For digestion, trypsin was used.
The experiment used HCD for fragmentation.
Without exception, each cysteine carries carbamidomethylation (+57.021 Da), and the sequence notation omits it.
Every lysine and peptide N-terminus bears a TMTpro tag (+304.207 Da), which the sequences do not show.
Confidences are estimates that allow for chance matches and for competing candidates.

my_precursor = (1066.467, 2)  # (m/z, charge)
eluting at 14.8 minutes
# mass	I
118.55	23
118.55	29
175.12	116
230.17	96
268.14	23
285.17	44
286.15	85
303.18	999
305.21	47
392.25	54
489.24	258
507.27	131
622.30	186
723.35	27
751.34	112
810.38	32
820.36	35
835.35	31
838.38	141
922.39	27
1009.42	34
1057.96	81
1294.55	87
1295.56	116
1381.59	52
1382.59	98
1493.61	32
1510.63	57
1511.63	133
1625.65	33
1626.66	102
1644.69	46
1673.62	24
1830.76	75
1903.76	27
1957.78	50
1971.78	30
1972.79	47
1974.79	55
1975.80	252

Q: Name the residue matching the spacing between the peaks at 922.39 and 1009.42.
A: That is a gap of 87.03, so it matches serine (S) (residue mass 87.03).

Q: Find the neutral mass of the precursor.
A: Taking the proton mass 1.00728 off the m/z and then multiplying by 2 gives 2130.919 Da.

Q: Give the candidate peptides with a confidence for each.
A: SDDESPSTSSGSSDADQR (very strong)

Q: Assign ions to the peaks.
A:
175.12 → y1
285.17 → y2-H2O
286.15 → y2-NH3
303.18 → y2
305.21 → cleaved tag
392.25 → b1
489.24 → y4
507.27 → b2
622.30 → b3
723.35 → a4
751.34 → b4
810.38 → a5
820.36 → b5-H2O
835.35 → y8
838.38 → b5
922.39 → y9
1009.42 → y10
1057.96 → precursor-NH3++
1294.55 → y13
1295.56 → y13 iso1
1381.59 → y14
1493.61 → y15-NH3
1510.63 → y15
1625.65 → y16

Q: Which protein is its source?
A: Ubiquitin-conjugating enzyme E2 E3 (UBE2E3, Q969T4, Homo sapiens), residues 8 to 25.